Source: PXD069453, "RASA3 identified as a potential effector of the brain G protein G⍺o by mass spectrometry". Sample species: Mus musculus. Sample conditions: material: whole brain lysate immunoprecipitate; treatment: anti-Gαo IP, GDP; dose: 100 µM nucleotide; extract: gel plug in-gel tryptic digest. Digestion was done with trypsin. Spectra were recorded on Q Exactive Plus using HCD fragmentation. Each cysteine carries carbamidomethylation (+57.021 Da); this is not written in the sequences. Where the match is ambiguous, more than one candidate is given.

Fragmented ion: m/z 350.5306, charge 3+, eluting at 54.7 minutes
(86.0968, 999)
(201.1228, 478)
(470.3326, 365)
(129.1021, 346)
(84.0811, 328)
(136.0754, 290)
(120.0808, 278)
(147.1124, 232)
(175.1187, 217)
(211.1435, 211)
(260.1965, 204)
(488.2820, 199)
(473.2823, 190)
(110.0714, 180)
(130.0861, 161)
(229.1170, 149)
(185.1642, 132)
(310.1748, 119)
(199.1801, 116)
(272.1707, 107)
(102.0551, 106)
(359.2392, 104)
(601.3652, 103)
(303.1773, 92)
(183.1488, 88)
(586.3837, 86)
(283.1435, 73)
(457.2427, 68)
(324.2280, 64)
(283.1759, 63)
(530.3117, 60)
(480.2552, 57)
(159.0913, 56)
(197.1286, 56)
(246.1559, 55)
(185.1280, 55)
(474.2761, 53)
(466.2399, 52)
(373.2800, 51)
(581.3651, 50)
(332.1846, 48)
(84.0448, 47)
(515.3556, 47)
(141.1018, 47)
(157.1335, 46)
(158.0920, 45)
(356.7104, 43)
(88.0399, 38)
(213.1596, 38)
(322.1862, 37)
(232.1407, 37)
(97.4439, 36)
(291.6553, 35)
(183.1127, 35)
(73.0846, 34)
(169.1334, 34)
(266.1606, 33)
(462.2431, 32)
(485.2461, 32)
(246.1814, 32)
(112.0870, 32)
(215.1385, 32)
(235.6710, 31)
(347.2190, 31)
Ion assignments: [(147.1124, "y1"), (310.1748, "y2"), (457.2427, "y3"), (266.1606, "b2"), (480.2552, "b4"), (129.1021, "y1-H2O"), (130.0861, "y1-NH3"), (347.2190, "b3-H2O"), (462.2431, "b4-H2O"), (84.0811, "immonium K-NH3"), (86.0968, "immonium L/I"), (88.0399, "immonium D"), (110.0714, "immonium H"), (120.0808, "immonium F"), (136.0754, "immonium Y")]
Best candidate: HKVDLFYK, confident
Formula: C51H76N12O12 | Intensity explained: 42% | Protein: Dedicator of cytokinesis protein 3 (Dock3, Q8CIQ7) | Species: Mus musculus | Neutral mass: 1048.570 Da | Order taken from the database: H1-K2, V3-D4